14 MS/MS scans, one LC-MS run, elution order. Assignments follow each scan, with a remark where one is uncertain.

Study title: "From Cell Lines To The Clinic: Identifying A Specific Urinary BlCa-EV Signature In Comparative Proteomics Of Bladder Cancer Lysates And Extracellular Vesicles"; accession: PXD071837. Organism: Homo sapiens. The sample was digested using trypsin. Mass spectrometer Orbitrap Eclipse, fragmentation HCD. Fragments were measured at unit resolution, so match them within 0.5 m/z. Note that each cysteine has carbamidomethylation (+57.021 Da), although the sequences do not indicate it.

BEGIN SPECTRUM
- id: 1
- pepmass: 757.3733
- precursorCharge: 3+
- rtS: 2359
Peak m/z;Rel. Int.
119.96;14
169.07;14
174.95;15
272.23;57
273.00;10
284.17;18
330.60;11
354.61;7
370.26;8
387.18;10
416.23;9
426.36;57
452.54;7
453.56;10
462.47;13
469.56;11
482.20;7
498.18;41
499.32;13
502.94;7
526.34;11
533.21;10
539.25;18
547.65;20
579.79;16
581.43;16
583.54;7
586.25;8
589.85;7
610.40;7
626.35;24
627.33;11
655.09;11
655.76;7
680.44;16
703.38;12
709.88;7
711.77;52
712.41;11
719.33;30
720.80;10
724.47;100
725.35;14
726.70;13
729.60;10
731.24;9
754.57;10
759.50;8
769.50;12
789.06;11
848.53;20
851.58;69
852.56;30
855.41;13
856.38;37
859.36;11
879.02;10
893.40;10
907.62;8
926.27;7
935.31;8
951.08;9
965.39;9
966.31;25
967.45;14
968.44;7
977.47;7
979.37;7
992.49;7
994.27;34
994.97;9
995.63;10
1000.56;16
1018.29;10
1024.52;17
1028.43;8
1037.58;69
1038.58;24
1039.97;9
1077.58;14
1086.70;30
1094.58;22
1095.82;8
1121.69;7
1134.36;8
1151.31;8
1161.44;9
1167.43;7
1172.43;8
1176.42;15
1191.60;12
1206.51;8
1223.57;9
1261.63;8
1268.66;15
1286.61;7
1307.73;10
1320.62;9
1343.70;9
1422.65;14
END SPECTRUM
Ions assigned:
y1 +R: 174.95
y2 +P: 272.23
y4 +PE: 498.18
y5 +K: 626.35
y6 +Q: 754.57
y7 +P: 851.58
y7(2+): 426.36
y9 +QD: 1094.58
y11 +NV: 1307.73
y12 +N[Deamidated]: 1422.65
y12(2+): 711.77
y15(2+) +SSI: 855.41
y17(2+) +GY: 965.39
y18(2+) +G: 994.27
y19(2+) +S: 1037.58
y20(3+) +P: 724.47
b3 +VPS: 284.17
b9: 848.53
b10(2+) +N[Deamidated]: 482.20
b11(2+) +N: 539.25
y19-18(2+): 1028.43
b12-18(2+): 579.79
b13-18: 1286.61
a2: 169.07
a5: 370.26
b11 or y9-17: 1077.58
y4 M+1: 499.32
y5 M+1: 627.33
y7 M+1: 852.56
Assignment: VPSGGYSSIN[Deamidated]NVQDPQKPEPR, 0.70; alternatively VPSGGYSSINN[Deamidated]VQDPQKPEPR, 0.30

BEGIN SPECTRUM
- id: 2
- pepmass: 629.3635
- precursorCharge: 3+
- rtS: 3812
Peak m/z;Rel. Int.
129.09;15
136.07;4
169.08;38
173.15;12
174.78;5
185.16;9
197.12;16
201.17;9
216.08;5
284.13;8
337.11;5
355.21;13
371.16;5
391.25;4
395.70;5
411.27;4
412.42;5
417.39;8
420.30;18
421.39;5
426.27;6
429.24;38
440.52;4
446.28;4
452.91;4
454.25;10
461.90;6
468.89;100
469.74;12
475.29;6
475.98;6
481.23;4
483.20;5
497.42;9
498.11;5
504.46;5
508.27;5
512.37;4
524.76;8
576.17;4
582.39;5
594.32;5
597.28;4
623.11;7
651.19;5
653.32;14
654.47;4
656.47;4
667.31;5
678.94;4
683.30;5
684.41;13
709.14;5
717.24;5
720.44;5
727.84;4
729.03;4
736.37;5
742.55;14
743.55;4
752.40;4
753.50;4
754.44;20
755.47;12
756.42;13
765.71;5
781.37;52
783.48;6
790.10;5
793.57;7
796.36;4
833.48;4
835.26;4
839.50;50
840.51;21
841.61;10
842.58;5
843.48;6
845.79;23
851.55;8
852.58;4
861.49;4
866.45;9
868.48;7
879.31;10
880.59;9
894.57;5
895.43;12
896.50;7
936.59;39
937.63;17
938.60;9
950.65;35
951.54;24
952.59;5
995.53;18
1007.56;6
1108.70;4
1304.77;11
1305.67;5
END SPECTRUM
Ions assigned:
y5: 429.24
y8 +LAE: 742.55
y9 +P: 839.50
y9(2+): 420.30
y10 +P: 936.59
y10(2+): 468.89
y11 +A: 1007.56
y11(2+): 504.46
y14 +PTV: 1304.77
y14(2+): 653.32
y18(2+): 845.79
y19(2+) +V: 895.43
b2 +PV: 197.12
b3 +S: 284.13
b4 +A: 355.21
b5 +V: 454.25
b6 +K: 582.39
b10: 950.65
b10(2+): 475.98
b11(2+) +P: 524.76
a2: 169.08
a9: 851.55
y1-18 or y3-18(2+): 129.09
y8 M+1: 743.55
y9 M+1: 840.51
y10 M+1: 937.63
b10 M+1: 951.54
y14 M+1: 1305.67
Assignment: PVSAVKPTVAPPLAEPGAGK, 0.90

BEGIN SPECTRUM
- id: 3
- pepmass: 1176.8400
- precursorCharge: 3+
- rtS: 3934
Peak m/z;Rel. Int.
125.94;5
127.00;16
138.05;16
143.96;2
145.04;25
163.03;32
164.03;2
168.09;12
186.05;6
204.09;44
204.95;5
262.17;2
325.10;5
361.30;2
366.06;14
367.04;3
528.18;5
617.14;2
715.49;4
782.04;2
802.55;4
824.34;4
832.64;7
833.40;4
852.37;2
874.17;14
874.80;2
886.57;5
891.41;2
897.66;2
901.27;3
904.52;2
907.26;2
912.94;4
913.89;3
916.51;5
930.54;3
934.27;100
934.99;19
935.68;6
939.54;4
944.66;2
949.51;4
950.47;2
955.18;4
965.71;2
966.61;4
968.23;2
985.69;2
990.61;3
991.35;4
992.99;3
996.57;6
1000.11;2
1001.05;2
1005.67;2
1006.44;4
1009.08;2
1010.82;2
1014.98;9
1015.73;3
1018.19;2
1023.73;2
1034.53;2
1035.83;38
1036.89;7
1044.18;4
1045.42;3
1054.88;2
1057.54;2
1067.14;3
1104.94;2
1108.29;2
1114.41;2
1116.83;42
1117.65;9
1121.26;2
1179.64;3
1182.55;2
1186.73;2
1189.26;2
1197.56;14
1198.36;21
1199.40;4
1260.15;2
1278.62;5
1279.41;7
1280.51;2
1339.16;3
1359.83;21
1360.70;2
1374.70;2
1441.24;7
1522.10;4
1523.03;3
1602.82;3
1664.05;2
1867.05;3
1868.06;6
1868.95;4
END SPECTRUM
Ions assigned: nothing assigned
Assignment: no confident match

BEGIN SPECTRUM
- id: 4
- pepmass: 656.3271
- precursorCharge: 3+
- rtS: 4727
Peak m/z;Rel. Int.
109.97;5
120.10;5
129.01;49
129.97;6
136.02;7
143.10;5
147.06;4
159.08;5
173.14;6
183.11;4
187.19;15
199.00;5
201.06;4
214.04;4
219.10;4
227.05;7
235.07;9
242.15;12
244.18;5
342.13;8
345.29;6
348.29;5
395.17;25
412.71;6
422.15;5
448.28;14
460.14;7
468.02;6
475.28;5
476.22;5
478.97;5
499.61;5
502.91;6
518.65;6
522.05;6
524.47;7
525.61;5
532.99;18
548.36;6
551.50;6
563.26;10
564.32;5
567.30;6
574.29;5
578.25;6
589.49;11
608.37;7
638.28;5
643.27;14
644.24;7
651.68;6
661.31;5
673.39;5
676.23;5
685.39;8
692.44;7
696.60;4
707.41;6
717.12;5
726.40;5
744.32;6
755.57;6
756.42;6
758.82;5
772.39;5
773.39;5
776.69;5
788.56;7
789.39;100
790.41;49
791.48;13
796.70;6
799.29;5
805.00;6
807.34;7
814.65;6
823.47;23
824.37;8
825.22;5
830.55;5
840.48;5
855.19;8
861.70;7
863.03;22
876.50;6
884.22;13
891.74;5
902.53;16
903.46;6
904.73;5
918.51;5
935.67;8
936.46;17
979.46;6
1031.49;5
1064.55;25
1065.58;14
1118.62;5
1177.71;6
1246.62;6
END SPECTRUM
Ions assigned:
y1 +K: 147.06
y3 +WD: 448.28
y4 +D: 563.26
y6 +PE: 789.39
y7 +L: 902.53
y8 +E: 1031.49
y10 +SQ: 1246.62
y14(2+): 863.03
b2 +IK: 242.15
b4 +PH: 476.22
b8: 935.67
b9 +E: 1064.55
b9(2+): 532.99
b10 +L: 1177.71
y1-18: 129.01
y2-18: 244.18
b5 or b10(2+): 589.49
Imm-W: 159.08
y6 M+1: 790.41
y7 M+1: 903.46
b9 M+1: 1065.58
Assignment: IKPHLMSQELPEDWDK via the M+1 peak, 0.65; alternatively IKPHLMSQ[Deamidated]ELPEDWDK, 0.20; alternatively another sequence or form, 0.15

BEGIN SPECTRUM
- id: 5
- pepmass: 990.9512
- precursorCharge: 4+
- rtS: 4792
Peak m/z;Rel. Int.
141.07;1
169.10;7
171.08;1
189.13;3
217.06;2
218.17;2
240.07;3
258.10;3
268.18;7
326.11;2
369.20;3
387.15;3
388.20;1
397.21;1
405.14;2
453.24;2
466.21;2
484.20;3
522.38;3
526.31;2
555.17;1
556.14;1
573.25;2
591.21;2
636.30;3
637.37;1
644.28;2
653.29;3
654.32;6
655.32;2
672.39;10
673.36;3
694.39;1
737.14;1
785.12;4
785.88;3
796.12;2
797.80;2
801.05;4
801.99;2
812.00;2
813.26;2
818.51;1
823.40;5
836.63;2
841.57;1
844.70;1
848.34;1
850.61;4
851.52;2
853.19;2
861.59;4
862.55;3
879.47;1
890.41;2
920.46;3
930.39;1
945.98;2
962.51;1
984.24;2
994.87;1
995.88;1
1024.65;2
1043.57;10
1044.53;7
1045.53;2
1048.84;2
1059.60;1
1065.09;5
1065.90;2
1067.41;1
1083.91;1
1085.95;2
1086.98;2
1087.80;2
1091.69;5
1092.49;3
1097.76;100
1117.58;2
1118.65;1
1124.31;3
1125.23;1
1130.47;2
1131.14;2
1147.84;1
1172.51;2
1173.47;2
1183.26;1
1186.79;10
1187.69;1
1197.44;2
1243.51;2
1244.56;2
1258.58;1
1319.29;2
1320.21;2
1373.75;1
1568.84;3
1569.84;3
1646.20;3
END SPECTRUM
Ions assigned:
y5: 591.21
y9: 1043.57
y9(2+): 522.38
y14: 1568.84
y14(2+): 785.12
y28(3+): 1065.09
y30(3+) +VP: 1130.47
b2 +ST: 189.13
b7: 672.39
b3-18: 258.10
b4-18: 387.15
b5-18: 484.20
b7-18: 654.32
b4-18 M+1: 388.20
b7-18 M+1: 655.32
b7 M+1: 673.36
y9 M+1: 1044.53
y14 M+1: 1569.84
Assignment: STSEPAVPPEEAEPHTEPEEQVPVEAEPQNIEDEAK, carrying a sodium ion in place of a proton (+21.982 Da) at an undetermined site, 0.90

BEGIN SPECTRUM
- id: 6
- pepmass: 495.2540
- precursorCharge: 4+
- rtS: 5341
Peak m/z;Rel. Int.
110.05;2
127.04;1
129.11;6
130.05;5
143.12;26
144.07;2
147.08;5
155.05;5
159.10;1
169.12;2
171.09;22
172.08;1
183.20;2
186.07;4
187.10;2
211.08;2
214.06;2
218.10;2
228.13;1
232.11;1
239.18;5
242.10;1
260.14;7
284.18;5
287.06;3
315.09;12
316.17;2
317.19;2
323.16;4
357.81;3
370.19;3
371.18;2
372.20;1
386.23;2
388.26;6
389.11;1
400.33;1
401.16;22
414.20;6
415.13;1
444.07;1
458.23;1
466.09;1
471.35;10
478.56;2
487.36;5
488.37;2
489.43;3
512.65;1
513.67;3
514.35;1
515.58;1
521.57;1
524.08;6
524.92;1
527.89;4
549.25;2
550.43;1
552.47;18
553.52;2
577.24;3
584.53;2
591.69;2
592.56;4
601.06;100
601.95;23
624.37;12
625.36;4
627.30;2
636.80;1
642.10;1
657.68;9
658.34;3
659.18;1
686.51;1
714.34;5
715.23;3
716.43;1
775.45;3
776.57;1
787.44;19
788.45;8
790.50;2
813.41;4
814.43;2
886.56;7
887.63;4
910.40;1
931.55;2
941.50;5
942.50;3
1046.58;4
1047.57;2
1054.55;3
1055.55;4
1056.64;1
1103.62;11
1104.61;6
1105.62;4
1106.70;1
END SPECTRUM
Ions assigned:
y1 +K: 147.08
y2 +L: 260.14
y3 +Q: 388.26
y9(2+): 489.43
b2 +GR: 214.06
b3 +T: 315.09
b7: 813.41
y1-18: 129.11
y3-18: 370.19
a2: 186.07
a3: 287.06
b12-18(2+) or b12-17(2+): 657.68
y3 M+1: 389.11
b7 M+1: 814.43
Assignment: GRTLQRTSTSNESGDQLK, 0.90

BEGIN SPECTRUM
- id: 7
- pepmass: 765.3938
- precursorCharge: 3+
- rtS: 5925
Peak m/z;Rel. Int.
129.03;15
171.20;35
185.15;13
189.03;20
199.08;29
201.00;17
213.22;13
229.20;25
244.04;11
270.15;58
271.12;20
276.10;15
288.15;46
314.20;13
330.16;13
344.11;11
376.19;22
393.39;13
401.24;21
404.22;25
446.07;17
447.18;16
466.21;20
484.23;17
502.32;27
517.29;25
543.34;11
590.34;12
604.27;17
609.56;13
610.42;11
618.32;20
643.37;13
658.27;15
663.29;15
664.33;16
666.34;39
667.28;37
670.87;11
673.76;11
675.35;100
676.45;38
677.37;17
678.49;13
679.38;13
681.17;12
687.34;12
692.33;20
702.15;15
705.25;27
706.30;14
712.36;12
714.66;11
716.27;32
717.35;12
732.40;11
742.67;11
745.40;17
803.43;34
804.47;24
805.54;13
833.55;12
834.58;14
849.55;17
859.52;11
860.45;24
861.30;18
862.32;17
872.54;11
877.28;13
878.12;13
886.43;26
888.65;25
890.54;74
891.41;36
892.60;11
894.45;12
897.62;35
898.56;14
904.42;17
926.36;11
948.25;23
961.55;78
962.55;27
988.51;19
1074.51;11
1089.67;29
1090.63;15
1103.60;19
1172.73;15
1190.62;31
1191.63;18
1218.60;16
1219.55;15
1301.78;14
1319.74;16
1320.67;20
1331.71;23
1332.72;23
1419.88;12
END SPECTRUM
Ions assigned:
y2 +EK: 276.10
y15(2+): 833.55
b6: 716.27
b7 +S: 803.43
b8 +S: 890.54
b9 +A: 961.55
b12 +LTR: 1331.71
b12(2+): 666.34
b13(2+) +A: 702.15
b10 or b19(2+): 1074.51
b6 M+1: 717.35
b8 M+1: 891.41
b12 M+1: 1332.72
Assignment: QQ[Deamidated]LEESSSALTRALRAEFEK, 0.25; alternatively Q[Deamidated]QLEESSSALTRALRAEFEK, 0.20; alternatively another sequence or form, 0.55

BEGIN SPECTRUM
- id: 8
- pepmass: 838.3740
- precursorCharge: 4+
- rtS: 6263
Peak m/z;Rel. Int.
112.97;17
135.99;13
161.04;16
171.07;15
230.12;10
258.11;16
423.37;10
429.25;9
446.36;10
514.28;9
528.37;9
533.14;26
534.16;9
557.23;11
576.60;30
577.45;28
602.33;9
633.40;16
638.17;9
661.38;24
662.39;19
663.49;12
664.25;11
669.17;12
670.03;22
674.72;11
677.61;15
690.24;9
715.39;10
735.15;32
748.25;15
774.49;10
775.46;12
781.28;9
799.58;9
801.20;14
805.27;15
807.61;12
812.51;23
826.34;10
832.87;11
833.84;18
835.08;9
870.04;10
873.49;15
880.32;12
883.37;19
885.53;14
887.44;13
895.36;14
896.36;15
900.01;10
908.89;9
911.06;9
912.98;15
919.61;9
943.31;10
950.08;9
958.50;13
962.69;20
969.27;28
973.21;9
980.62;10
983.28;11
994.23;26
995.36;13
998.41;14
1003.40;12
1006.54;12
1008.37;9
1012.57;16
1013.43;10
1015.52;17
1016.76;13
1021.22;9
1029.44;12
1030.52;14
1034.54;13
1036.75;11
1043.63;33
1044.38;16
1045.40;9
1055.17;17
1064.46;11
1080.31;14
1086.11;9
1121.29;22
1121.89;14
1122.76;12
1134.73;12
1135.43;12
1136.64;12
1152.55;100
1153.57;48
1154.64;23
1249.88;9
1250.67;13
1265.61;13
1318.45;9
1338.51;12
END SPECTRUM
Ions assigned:
y6: 633.40
y7 +D: 748.25
y8 +F: 895.36
y10 +PC: 1152.55
y10(2+): 576.60
y11 +I: 1265.61
y14(2+) +D[Cation:Na]YV: 832.87
y15(2+) +T: 883.37
y17(2+) +TY: 1015.52
y18(2+) +E: 1080.31
b7: 715.39
b10 +HPD: 1064.46
b12(2+) +QE: 661.38
b17(2+): 994.23
b18(2+) +V: 1043.63
b2-18: 171.07
a2: 161.04
y4-18 or b4-17: 429.25
y9(2+) or y5-18: 528.37
Imm-Y: 135.99
y10 M+1: 1153.57
Assignment: GMQELGVHPDQETYTDYVIPCFDSVNSAR with a sodium ion in place of a proton (+21.982 Da) (unlocalised), 0.90

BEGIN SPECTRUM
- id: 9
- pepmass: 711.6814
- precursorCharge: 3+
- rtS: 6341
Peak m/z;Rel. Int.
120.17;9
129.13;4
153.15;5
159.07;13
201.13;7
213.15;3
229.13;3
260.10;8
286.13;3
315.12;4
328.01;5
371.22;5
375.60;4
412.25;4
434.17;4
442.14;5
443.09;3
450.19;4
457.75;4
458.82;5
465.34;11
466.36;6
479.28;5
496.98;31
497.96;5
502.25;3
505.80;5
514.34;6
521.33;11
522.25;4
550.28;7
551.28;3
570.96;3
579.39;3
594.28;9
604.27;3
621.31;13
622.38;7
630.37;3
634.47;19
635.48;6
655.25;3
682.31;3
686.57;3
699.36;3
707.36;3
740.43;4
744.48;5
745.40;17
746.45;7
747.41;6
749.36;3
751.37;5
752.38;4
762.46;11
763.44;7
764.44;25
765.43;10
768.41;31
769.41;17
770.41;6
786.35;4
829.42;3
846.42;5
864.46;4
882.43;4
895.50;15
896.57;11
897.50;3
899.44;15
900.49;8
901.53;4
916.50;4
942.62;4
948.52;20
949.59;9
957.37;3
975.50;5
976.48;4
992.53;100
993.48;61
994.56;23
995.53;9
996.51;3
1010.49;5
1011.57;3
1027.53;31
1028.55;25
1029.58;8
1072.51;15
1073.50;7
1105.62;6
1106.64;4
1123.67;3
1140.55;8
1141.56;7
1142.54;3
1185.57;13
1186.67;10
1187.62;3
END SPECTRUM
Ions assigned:
y4: 465.34
y5 +E: 594.28
y6 +L: 707.36
y7 +G: 764.44
y8 +M: 895.50
y9 +P: 992.53
y9(2+): 496.98
y10 +I: 1105.62
b2 +LN[Deamidated]: 229.13
y1-18: 129.13
b7-18: 751.37
b8-18: 882.43
a2: 201.13
Imm-F: 120.17
y7 M+1: 765.43
y9 M+1: 993.48
y10 M+1: 1106.64
Assignment: LN[Deamidated]HNAAFMQIPMGLEGNFK, 0.40; alternatively LNHNAAFMQ[Deamidated]IPMGLEGNFK, 0.40; alternatively LNHN[Deamidated]AAFMQIPMGLEGNFK, 0.05; alternatively another sequence or form, 0.15

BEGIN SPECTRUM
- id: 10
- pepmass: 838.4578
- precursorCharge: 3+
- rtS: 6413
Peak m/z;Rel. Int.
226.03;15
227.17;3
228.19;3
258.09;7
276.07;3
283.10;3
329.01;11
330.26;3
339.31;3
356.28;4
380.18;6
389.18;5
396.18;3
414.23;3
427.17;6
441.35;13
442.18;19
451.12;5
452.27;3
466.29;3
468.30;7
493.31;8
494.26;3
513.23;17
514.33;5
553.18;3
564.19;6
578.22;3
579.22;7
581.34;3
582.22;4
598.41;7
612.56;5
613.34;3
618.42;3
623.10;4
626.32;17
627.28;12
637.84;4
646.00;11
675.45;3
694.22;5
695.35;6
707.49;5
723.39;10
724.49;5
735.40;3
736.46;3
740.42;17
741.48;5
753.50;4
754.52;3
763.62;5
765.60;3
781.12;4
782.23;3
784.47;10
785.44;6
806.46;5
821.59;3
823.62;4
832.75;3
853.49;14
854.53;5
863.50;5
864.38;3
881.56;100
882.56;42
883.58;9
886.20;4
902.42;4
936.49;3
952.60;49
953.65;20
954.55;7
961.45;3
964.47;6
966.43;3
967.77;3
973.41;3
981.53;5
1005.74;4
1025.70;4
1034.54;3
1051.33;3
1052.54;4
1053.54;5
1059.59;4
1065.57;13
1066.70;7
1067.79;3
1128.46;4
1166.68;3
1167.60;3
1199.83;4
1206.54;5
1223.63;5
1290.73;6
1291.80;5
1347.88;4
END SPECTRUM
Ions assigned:
y2 +EK: 276.07
y3 +L: 389.18
y7: 784.47
y8 +P: 881.56
y8(2+): 441.35
y9 +A: 952.60
y10 +I: 1065.57
y12 +PQ: 1290.73
y12(2+): 646.00
b2 +PC: 258.09
b3 +A: 329.01
b4 +I: 442.18
b5 +A: 513.23
b6 +L: 626.32
b7 +N: 740.42
b8 +I: 853.49
b9 +Q: 981.53
b10 +A: 1052.54
b11 +N: 1166.68
b12 +G: 1223.63
y8-18: 863.50
b7-17: 723.39
b9-17: 964.47
b10-18: 1034.54
b5 M+1: 514.33
b7-17 M+1: 724.49
b7 M+1: 741.48
y7 M+1: 785.44
b8 M+1: 854.53
y8-18 M+1: 864.38
y8 M+1: 882.56
y9 M+1: 953.65
y10 M+1: 1066.70
y12 M+1: 1291.80
Assignment: PCAIALNIQANGPQIAPPNAILEK, 0.99

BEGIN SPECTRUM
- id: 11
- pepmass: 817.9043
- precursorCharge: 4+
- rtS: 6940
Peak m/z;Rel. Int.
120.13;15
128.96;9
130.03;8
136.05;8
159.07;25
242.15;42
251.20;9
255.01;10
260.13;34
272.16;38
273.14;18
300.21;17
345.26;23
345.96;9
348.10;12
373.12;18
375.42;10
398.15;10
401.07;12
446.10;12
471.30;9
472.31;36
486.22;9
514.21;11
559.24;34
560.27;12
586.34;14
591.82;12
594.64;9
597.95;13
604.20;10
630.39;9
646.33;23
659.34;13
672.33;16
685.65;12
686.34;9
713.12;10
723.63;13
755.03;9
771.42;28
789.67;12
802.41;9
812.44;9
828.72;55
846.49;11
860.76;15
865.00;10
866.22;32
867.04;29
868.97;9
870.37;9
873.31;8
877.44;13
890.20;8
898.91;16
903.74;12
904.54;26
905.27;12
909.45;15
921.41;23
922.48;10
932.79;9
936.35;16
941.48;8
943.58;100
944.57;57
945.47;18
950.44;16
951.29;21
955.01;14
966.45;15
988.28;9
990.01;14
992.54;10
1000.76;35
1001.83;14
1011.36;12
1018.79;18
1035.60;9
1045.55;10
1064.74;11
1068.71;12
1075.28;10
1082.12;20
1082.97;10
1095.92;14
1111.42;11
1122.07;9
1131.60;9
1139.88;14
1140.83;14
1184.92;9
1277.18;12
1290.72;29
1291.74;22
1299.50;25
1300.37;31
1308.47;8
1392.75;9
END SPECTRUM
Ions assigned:
y5: 604.20
y7 +EI: 846.49
y8 +P: 943.58
y11 +PHI: 1290.72
y15(2+): 865.00
y18(2+) +TGI: 1000.76
y19(2+) +Y: 1082.12
y20(2+) +D: 1139.88
b3 +DSG: 260.13
b4 +I: 373.12
b5 +W: 559.24
b6 +I: 672.33
b18(2+): 990.01
y5-18: 586.34
b3-18: 242.15
y8(2+) or y4-18: 472.31
Imm-F: 120.13
Imm-Y: 136.05
Imm-W: 159.07
b5 M+1: 560.27
y8 M+1: 944.57
y11 M+1: 1291.74
Assignment: DSGIWIN[Deamidated]GFDYTGISHITPHIPEINDSIR, 0.90

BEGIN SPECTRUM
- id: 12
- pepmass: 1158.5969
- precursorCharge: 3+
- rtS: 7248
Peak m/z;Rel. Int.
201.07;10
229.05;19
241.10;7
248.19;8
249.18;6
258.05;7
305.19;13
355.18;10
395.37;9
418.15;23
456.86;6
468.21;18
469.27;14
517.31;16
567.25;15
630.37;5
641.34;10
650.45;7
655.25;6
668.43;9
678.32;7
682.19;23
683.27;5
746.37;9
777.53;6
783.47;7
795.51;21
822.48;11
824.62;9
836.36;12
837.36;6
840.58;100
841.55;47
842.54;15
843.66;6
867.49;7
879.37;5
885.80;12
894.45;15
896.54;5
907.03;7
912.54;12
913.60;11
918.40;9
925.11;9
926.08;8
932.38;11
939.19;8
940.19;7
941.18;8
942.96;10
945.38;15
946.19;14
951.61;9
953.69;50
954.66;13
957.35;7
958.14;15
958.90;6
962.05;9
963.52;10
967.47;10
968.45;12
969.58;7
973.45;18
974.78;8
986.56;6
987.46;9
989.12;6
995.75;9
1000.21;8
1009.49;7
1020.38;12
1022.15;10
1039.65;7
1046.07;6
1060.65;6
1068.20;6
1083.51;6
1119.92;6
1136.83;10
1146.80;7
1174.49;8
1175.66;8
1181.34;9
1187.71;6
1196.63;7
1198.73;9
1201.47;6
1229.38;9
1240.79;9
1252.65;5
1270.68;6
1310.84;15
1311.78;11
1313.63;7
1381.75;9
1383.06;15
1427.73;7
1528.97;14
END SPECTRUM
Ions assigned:
y2 +TK: 248.19
y3 +G: 305.19
y4 +I: 418.15
y5 +V: 517.31
y6 +L: 630.37
y8 +PL: 840.58
y9 +I: 953.69
y12 +DNQ: 1310.84
y13 +A: 1381.75
b2 +DL: 229.05
b7: 682.19
b8 +L: 795.51
b9 +V: 894.45
b10 +T: 995.75
b18(2+): 973.45
y8-18: 822.48
b8-18: 777.53
b14-18: 1427.73
a2: 201.07
y14 or b28(2+): 1528.97
b7 M+1: 683.27
y8 M+1: 841.55
y9 M+1: 954.66
y12 M+1: 1311.78
Assignment: DLVPTGVLVTN[Deamidated]GDYDQEQFADNQIPLLVIGTK, 0.75; alternatively DLVPTGVLVTNGDYDQEQ[Deamidated]FADNQIPLLVIGTK, 0.05; alternatively DLVPTGVLVTNGDYDQ[Deamidated]EQFADNQIPLLVIGTK, 0.05; alternatively DLVPTGVLVTNGDYDQEQFADN[Deamidated]QIPLLVIGTK, 0.05

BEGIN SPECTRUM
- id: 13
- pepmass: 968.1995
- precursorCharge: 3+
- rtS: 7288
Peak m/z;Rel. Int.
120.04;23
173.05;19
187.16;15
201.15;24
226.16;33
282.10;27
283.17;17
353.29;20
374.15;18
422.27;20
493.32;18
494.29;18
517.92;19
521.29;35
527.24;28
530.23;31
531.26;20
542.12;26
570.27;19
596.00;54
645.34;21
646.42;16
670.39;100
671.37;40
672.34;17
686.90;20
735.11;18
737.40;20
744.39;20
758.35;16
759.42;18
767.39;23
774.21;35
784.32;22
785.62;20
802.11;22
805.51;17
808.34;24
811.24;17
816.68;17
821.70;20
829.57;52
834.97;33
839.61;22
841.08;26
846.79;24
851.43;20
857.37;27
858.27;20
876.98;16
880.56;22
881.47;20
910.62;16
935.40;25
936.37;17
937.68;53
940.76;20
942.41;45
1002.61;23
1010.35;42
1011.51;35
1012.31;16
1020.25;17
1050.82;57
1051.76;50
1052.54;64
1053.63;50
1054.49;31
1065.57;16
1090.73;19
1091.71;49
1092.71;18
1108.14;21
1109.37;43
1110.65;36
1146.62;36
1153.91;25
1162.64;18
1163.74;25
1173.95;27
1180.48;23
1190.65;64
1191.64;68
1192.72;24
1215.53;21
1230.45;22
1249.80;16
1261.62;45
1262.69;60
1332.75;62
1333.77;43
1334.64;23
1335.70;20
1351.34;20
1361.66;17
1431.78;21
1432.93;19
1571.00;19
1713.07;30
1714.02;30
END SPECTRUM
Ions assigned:
y5: 530.23
y6 +D: 645.34
y7 +L: 758.35
y8 +A: 829.57
y9 +L: 942.41
y11 +GF: 1146.62
y12 +N[Deamidated]: 1261.62
y13 +A: 1332.75
y14 +V: 1431.78
y16(2+) +AL: 808.34
y17 +P: 1713.07
y17(2+): 857.37
y19(2+) +GV: 935.40
b6: 670.39
b7 +P: 767.39
b8 +L: 880.56
b9 +G: 937.68
b10(2+) +P: 517.92
b11 +G: 1091.71
b12 +V: 1190.65
b12(2+): 596.00
b16: 1571.00
b17(2+) +A: 821.70
a12: 1162.64
Imm-F: 120.04
b6 M+1: 671.37
b11 M+1: 1092.71
y13 M+1: 1333.77
y14 M+1: 1432.93
y17 M+1: 1714.02
Assignment: ERGEVVPLGPGVPALVAN[Deamidated]GFLALDVAANR, 0.99

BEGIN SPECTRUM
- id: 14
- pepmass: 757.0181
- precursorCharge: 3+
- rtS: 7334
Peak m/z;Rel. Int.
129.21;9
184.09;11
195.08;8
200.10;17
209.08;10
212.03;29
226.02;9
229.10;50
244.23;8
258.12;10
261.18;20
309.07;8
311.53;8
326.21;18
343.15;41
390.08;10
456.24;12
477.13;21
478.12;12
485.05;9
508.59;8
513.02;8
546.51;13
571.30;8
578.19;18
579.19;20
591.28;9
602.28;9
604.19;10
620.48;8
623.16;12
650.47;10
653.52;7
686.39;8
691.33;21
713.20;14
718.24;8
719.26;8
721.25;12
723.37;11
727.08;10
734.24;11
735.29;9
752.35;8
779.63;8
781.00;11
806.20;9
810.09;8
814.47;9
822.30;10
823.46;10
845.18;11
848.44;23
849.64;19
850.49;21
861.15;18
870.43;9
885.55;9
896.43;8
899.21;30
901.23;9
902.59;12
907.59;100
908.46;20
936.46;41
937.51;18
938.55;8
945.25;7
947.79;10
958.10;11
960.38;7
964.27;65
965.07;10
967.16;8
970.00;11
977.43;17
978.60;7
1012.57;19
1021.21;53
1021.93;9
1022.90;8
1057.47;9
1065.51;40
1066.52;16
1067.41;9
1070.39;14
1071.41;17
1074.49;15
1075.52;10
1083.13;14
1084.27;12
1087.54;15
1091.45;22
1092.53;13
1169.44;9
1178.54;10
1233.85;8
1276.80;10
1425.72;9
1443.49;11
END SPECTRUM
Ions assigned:
y2 +NK: 261.18
y3 +E: 390.08
y4 +S: 477.13
y5 +T: 578.19
y6 +L: 691.33
y7 +M: 822.30
y8 +N: 936.46
y9 +E: 1065.51
y10 +I: 1178.54
y14(2+): 814.47
y16(2+) +DA: 907.59
y17(2+) +I: 964.27
y18(2+) +N: 1021.21
b2 +NN: 229.10
b3 +N: 343.15
b4 +I: 456.24
b5 +D: 571.30
b9: 977.43
b10 +N: 1091.45
b10(2+): 546.51
b2-17: 212.03
b9-17: 960.38
b14-18(2+): 781.00
y8 M+1: 937.51
b9 M+1: 978.60
y9 M+1: 1066.52
b10 M+1: 1092.53
Assignment: NNNIDAAIENIENMLTSENK with a sodium ion in place of a proton (+21.982 Da) (unlocalised), 0.90